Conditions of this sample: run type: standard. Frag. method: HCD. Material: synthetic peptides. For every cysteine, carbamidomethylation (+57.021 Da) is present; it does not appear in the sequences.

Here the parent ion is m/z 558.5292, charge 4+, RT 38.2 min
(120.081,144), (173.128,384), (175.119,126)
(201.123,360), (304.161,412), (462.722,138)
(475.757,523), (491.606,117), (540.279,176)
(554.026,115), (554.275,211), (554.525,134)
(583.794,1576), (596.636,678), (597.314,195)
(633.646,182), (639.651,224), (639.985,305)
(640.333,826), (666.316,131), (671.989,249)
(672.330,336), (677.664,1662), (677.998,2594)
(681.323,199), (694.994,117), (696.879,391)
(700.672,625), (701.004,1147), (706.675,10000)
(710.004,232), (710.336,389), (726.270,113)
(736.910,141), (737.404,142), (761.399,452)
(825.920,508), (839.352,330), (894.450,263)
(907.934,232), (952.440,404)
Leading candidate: ISNEHEELISEFRLTEER
Confidence: 99%
Theoretical neutral mass: 2230.0866 Da
Cleavages seen: 13 of 17
Measured neutral mass: 2230.088 Da
Fragment matches:
(120.081,144) imm. F, (173.128,384) a2, (175.119,126) y1
(201.123,360) b2, (304.161,412) y2, (462.722,138) none
(475.757,523) y7++, (491.606,117) none, (540.279,176) y8++
(554.026,115) p-H2O++++, (554.275,211) p-NH3++++, (554.525,134) p-NH3++++ 13C
(583.794,1576) y9++, (596.636,678) y14+++, (597.314,195) none
(633.646,182) none, (639.651,224) y15+++, (639.985,305) y15+++ 13C
(640.333,826) y10++, (666.316,131) none, (671.989,249) none
(672.330,336) none, (677.664,1662) y16+++, (677.998,2594) y16+++ 13C
(681.323,199) none, (694.994,117) none, (696.879,391) y11++
(700.672,625) none, (701.004,1147) none, (706.675,10000) y17+++
(710.004,232) none, (710.336,389) none, (726.270,113) none
(736.910,141) none, (737.404,142) none, (761.399,452) y12++
(825.920,508) y13++, (839.352,330) b7, (894.450,263) y14++
(907.934,232) none, (952.440,404) b8